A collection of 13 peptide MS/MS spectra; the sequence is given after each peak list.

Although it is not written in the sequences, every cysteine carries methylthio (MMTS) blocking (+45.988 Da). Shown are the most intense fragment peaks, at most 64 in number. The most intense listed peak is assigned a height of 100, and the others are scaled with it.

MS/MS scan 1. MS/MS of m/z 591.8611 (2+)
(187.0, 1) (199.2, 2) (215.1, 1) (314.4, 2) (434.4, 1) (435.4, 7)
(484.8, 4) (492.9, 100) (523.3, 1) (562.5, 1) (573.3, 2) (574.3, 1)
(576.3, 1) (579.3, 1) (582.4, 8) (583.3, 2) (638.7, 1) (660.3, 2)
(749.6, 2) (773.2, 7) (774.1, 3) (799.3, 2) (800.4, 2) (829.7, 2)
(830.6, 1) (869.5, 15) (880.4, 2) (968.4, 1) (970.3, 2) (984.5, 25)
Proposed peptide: VVPNILLETGK (90%)
Elemental formula: C54H95N13O16; Protein's organism: Bemisia tabaci; Precursor neutral mass: 1181.708 Da
Fragment matches:
ion	m/z
y9(2+)	492.9
y9	984.5
y8-18	869.5
y7	773.2
y8-18(2+)	435.4
y7 iso1	774.1
b2	199.2

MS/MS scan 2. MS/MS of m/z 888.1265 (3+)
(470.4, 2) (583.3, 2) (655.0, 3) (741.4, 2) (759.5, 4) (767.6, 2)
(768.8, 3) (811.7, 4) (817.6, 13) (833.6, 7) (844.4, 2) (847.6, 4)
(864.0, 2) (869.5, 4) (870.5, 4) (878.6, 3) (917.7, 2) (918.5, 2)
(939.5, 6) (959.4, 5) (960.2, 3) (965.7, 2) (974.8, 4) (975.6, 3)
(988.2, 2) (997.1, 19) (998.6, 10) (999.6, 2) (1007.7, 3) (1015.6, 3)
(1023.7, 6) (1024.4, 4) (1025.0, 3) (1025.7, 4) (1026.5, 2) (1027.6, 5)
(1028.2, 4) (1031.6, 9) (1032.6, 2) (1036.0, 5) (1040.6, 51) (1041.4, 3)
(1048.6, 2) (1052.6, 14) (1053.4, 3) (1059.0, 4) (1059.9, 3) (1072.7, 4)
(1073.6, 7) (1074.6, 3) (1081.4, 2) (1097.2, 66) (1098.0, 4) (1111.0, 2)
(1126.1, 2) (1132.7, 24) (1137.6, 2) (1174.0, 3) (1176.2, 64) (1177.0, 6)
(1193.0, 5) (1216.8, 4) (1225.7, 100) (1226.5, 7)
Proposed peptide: LVVSAISDLVEEVNQDNKLEEYR (90%)
Elemental formula: C115H188N30O42; Protein's organism: Bemisia tabaci; Precursor neutral mass: 2661.358 Da
Fragment matches:
ion	m/z
y21(2+)	1225.7
y18(2+)	1097.2
y20(2+)	1176.2
y17(2+)	1040.6
y19(2+)	1132.7
y16(2+)	997.1
y21(3+)	817.6
y17-18(2+)	1031.6
y15(2+)	939.5
b6	583.3
b5	470.4

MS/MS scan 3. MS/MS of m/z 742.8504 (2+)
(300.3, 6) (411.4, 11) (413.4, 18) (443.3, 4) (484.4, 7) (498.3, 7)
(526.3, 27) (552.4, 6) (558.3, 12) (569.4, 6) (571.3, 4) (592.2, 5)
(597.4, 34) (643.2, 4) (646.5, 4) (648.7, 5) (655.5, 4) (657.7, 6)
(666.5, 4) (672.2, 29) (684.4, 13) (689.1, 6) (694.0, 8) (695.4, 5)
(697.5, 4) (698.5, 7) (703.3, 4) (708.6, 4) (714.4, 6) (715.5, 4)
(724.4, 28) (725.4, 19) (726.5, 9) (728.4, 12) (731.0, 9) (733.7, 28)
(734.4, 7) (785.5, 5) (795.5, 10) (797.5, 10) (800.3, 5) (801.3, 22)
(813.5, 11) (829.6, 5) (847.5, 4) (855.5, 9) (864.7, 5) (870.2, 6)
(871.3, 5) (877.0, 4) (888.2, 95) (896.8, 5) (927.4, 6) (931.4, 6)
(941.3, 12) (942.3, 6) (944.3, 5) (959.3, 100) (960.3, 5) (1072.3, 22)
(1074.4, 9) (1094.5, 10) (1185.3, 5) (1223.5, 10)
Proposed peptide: GLELIASENFCSR (99%)
Elemental formula: C62H101N17O21S2; Protein's organism: Bemisia tabaci; Precursor neutral mass: 1483.686 Da
Fragment matches:
ion	m/z
y8	959.3
y7	888.2
b6	597.4
y5	672.2
prec-18(2+)	733.7
b5	526.3
y9	1072.3
y6	801.3
b4	413.4
b7	684.4
y4	558.3
y8-18	941.3
y3	411.4
b8	813.5
b8-18	795.5
b11	1223.5
b10	1074.4
a5	498.3
b9	927.4
y7-18	870.2
a6	569.4
y12(2+)	714.4
b3	300.3
y11(2+)	657.7
y8 iso1	960.3
a8	785.5
b7-18	666.5

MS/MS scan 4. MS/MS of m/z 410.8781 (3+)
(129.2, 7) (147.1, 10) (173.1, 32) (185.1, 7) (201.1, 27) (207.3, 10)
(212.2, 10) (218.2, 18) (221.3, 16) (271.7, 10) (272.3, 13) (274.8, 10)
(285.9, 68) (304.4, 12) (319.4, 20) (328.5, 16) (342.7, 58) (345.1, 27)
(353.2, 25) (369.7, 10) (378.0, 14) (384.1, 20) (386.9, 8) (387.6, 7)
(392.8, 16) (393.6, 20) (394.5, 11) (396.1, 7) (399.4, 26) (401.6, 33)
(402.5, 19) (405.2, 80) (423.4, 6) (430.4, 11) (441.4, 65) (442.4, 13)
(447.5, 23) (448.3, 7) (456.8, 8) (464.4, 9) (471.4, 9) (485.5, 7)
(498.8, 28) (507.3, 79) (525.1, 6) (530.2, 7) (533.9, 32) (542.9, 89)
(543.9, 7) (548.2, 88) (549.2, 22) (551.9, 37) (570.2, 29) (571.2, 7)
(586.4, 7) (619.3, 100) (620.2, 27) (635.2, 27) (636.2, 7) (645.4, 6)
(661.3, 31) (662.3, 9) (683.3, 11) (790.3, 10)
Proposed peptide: RFHELTQGDK (99%)
Elemental formula: C53H83N17O17; Precursor neutral mass: 1229.612 Da
Fragment matches:
ion	m/z
b9(2+)	542.9
y5	548.2
prec-18(3+)	405.2
b4(2+)	285.9
b3	441.4
b5(2+)	342.7
b9-18(2+)	533.9
y6	661.3
b4	570.2
y5 iso1	549.2
b6(2+)	392.8
b3(2+)	221.3
b3 iso1	442.4
b5	683.3
y7	790.3
y1	147.1
y5(2+)	274.8
y6 iso1	662.3
y8(2+)	464.4
b7(2+)	456.8
y7(2+)	396.1
b4 iso1	571.2
b8(2+)	485.5
y5-18	530.2
b3-18	423.4

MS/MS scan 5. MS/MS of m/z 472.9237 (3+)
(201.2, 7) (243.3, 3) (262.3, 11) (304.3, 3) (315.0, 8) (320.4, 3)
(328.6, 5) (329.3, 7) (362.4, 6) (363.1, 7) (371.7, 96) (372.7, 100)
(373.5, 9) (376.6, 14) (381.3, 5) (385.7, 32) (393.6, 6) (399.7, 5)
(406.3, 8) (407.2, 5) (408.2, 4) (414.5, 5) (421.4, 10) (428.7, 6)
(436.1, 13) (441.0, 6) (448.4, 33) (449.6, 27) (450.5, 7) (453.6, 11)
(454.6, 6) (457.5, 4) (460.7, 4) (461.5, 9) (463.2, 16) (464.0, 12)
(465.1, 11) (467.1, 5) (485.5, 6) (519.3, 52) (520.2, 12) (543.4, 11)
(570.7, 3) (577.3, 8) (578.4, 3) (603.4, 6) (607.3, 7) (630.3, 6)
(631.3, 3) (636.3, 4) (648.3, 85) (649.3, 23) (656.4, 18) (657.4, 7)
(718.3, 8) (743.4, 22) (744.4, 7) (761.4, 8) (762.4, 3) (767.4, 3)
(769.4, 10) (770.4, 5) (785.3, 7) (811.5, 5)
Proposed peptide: RKEELIEAWSR (99%)
Elemental formula: C62H101N19O19; Protein's organism: Bemisia tabaci; Precursor neutral mass: 1415.749 Da
Fragment matches:
ion	m/z
y5	648.3
y4	519.3
y3	448.4
b6(2+)	385.7
y5 iso1	649.3
y6-18	743.4
b5	656.4
y4 iso1	520.2
b4	543.4
y2	262.3
b6	769.4
y6	761.4
b5 iso1	657.4
b6 iso1	770.4
y6(2+)	381.3
y6 iso1	762.4

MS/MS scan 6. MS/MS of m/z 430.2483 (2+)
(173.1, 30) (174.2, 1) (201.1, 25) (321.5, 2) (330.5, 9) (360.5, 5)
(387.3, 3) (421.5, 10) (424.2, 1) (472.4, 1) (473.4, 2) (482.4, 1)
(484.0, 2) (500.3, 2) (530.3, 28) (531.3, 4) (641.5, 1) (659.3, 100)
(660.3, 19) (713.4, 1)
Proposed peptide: SLEGINVK (99%)
Elemental formula: C37H66N10O13; Protein's organism: Bemisia tabaci; Precursor neutral mass: 858.482 Da
Fragment matches:
ion	m/z
y6	659.3
a2	173.1
y5	530.3
b2	201.1
y6 iso1	660.3
prec-18(2+)	421.5
y6(2+) or b3	330.5
y3	360.5
y5 iso1	531.3
b4	387.3
y4	473.4
b5	500.3
b7	713.4

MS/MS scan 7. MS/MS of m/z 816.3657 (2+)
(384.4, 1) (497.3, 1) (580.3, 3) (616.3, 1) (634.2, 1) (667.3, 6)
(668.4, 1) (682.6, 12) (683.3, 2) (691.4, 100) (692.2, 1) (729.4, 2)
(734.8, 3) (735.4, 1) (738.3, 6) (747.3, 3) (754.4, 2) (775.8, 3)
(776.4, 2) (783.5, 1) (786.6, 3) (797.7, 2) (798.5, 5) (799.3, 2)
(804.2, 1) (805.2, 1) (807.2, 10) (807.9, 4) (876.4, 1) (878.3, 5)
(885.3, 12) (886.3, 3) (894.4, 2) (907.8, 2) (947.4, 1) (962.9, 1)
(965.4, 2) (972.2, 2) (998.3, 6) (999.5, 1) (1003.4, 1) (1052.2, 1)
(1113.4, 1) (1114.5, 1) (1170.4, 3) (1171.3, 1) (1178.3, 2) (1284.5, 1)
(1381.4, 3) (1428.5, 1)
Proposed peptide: YSPNGDIFASGGFDGK (90%)
Elemental formula: C73H102N18O25; Protein's organism: Bemisia tabaci; Precursor neutral mass: 1630.717 Da
Fragment matches:
ion	m/z
y14(2+)	691.4
y9	885.3
y14-18(2+)	682.6
prec-18(2+)	807.2
y8	738.3
y7	667.3
y10	998.3
y15(2+)	734.8
y6	580.3
b7	747.3
y12	1170.4
y9 iso1	886.3
b9	965.4
b14	1428.5
y7 iso1	668.4
y10 iso1	999.5
y12 iso1	1171.3

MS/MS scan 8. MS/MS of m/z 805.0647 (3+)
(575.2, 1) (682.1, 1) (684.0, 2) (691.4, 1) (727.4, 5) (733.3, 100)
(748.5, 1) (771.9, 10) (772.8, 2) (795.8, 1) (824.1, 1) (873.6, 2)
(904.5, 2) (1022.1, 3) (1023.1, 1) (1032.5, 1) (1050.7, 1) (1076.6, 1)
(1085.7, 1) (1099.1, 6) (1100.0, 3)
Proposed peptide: TDPGPAEVTNKDGVQVDEFGLPK (90%)
Elemental formula: C105H165N27O38; Protein's organism: Bemisia tabaci; Precursor neutral mass: 2412.172 Da
Fragment matches:
ion	m/z
y21(3+)	733.3
y21(2+)	1099.1
y19(2+)	1022.1
y16(2+)	873.6

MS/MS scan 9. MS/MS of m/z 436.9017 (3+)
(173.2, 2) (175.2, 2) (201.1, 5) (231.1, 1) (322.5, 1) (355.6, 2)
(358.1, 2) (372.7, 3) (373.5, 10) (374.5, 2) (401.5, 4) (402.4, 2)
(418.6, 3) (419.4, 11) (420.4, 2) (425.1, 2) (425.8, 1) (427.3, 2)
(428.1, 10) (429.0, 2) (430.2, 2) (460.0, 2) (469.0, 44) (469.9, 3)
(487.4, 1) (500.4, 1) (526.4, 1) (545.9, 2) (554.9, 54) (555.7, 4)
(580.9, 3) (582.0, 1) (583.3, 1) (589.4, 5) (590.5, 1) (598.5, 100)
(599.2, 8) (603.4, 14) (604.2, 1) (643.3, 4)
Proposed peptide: ISGDPQKVEHAK (99%)
Elemental formula: C56H93N17O19; Precursor neutral mass: 1307.683 Da
Fragment matches:
ion	m/z
y11(2+) or b6	598.5
y10(2+)	554.9
y8(2+)	469.0
b4	373.5
a2	173.2
b4 iso1	374.5

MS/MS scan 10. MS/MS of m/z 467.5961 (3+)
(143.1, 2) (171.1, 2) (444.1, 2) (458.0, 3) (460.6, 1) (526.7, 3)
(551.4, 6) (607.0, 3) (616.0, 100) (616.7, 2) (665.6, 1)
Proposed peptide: AVEDDIQTIIKR (90%)
Elemental formula: C60H105N17O21; Protein's organism: Bemisia tabaci; Precursor neutral mass: 1399.766 Da
Fragment matches:
ion	m/z
y10(2+)	616.0
y9(2+)	551.4
y10-18(2+)	607.0
b2	171.1

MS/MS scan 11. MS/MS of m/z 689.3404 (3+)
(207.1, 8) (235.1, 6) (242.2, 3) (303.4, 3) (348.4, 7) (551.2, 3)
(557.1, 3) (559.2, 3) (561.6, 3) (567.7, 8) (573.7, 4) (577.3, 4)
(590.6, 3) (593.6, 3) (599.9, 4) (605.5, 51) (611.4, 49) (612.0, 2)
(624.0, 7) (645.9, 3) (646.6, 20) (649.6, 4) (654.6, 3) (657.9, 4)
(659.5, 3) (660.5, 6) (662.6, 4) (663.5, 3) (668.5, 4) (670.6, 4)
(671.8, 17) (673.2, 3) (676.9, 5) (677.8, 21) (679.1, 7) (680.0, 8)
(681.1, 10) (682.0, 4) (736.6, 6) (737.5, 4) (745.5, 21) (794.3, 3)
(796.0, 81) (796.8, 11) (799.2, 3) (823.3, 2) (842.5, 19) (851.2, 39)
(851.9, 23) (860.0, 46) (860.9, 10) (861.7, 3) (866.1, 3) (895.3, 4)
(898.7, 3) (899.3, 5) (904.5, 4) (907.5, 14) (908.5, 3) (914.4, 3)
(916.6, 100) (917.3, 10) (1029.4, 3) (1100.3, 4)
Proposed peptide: SFLQTQDDNITDNDAIKK (90%)
Elemental formula: C87H140N24O34; Protein's organism: Bemisia tabaci; Precursor neutral mass: 2064.999 Da
Fragment matches:
ion	m/z
y16(2+)	916.6
y14(2+)	796.0
y16-18(3+)	605.5
y16(3+)	611.4
y15(2+)	860.0
y15-18(2+)	851.2
y13(2+)	745.5
y16-18(2+) or a8	907.5
b12-18(2+) or y12(2+)	681.1
a2	207.1
b2	235.1
y8	904.5
b5	577.3

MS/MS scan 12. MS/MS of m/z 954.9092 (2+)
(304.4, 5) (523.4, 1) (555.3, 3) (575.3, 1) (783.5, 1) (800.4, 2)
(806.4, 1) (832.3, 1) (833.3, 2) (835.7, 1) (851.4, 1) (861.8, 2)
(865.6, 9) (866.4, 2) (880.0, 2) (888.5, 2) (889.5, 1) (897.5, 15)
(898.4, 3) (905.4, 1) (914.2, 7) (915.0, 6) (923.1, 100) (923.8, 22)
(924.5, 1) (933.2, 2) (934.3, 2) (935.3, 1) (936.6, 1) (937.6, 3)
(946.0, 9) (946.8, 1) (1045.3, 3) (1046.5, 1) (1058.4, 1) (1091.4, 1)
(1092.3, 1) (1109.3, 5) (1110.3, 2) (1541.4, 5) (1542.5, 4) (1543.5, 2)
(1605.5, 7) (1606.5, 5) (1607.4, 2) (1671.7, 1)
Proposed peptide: DALNSALDEEM(+15.99)ERDER (90%)
Elemental formula: C74H121N23O34S; Precursor neutral mass: 1907.804 Da
Fragment matches:
ion	m/z
y15(2+)	897.5
prec-18(2+)	946.0
b14	1605.5
b14 iso1	1606.5
y8	1109.3
y8 iso1	1110.3
b10	1058.4

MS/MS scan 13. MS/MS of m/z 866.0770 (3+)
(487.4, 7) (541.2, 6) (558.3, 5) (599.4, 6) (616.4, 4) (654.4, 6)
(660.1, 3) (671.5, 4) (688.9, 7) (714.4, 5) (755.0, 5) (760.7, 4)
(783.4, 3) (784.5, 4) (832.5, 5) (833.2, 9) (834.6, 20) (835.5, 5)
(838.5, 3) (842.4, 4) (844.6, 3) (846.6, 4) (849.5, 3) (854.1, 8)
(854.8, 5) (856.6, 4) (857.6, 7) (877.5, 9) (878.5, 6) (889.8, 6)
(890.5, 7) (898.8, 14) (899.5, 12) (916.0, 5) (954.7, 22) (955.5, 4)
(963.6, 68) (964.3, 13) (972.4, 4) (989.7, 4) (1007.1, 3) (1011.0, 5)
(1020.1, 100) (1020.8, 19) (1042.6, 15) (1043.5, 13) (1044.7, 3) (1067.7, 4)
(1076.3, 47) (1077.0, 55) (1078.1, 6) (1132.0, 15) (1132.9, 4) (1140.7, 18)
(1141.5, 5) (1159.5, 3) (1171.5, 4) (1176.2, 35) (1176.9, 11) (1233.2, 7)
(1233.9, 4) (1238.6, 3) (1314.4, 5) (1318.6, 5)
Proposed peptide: MNAQLLEEPYLTDYQNADPDKK (90%)
Elemental formula: C113H174N28O40S; Protein's organism: Bemisia tabaci; Precursor neutral mass: 2595.209 Da
Fragment matches:
ion	m/z
y17(2+)	1020.1
y16(2+)	963.6
y18(2+)	1077.0
y20(2+)	1176.2
y16-18(2+)	954.7
y14(2+)	834.6
y19(2+)	1140.7
y19-18(2+) or y19-17(2+)	1132.0
y15(2+)	898.8
y4	487.4
y21(2+)	1233.2
b5-17	541.2
b5	558.3
b6	671.5
b10-18	1171.5
b7-17	783.4

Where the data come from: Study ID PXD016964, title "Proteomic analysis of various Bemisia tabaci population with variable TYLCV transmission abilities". Species: Bemisia tabaci. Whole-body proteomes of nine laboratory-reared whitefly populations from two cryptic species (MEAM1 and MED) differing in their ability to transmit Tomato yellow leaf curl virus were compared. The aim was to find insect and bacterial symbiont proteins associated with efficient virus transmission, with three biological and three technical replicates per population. Experimental condition: material: whole adult insects; medium: cotton seedlings. The proteins were cleaved with trypsin. Instrument used: LTQ Orbitrap Velos. Fragment m/z values are accurate only to about 0.5.